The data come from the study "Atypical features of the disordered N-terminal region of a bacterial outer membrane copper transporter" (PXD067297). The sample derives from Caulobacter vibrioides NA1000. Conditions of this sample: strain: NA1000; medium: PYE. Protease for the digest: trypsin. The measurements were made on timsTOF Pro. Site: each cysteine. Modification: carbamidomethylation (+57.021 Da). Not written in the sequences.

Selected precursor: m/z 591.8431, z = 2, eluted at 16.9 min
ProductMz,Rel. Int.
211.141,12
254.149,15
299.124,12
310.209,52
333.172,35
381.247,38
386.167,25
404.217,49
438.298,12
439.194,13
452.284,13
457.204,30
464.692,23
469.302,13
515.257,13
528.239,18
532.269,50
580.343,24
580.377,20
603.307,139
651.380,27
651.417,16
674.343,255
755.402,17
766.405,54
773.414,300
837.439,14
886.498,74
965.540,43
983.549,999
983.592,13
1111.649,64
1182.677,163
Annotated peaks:
y10: 983.549
y8: 773.414
y7: 674.343
precursor: 1182.677
y6: 603.307
y9: 886.498
y11: 1111.649
internal PIV: 310.209
y5: 532.269
y4: 404.217
b10: 965.540
internal PIVA: 381.247
y3: 333.172
internal AQAD: 386.167
internal PIVAAQ: 580.343
b6: 580.377
y8-H2O: 755.402
b7: 651.417
internal PIVAA: 452.284
Suggested sequence: AKPIVAAQADAK [high, 99%]
Monoisotopic mass: 1181.6768 Da
Precursor error: -4.4 ppm
Share of listed intensity explained: 90%
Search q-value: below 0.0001
Organism: Caulobacter vibrioides